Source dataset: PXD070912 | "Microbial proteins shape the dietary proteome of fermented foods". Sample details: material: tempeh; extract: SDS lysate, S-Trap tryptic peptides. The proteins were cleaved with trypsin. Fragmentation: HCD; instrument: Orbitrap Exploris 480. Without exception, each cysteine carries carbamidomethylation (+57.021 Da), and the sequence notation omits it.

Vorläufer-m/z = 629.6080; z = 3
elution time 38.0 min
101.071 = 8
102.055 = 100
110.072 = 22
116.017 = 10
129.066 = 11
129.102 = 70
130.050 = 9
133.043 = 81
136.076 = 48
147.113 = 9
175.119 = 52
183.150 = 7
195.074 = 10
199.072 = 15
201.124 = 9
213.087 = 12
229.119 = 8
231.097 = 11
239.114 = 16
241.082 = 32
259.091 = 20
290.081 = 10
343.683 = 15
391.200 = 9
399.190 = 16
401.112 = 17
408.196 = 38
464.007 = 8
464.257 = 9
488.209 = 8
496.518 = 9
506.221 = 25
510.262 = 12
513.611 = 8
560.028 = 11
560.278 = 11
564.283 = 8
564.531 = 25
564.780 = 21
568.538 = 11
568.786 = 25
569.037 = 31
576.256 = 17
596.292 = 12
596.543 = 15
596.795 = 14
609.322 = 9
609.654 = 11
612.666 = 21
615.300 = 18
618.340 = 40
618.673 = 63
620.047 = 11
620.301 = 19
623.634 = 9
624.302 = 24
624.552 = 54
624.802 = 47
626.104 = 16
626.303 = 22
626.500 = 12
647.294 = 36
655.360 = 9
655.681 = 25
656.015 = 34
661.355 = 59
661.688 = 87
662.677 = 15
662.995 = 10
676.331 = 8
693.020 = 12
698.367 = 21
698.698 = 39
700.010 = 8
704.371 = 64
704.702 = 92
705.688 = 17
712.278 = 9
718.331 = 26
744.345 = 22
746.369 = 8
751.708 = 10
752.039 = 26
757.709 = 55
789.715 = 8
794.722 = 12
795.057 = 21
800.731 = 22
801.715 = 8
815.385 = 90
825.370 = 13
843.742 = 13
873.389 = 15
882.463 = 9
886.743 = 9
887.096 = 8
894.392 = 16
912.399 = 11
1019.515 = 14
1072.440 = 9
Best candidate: ANTHQCLSCPAASRPGC
Estimated confidence: 90%
Modifications: only the fixed ones | Elemental formula: C73H119N27O26S3 | Matched intensity: 17% | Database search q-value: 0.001 | Measured neutral mass: 1885.802 Da | Termini: one end was not made by the enzyme | Residues whose order the peaks leave open: A1-C6, S13-C17
Explained peaks: y5+ = 576.256 | y6+ +A = 647.294 | y7+ +A = 718.331 | y8+ +P = 815.385 | y8++ = 408.196 | y9++ +C = 488.209 | b6+ = 712.278 | b7+ +L = 825.370 | b8+ +S = 912.399 | b9+ +C = 1072.440 | y8-H2O++ = 399.190 | b8-H2O+ = 894.392 | imm(Q) = 101.071 | imm(H) = 110.072 | imm(C(cam)) = 133.043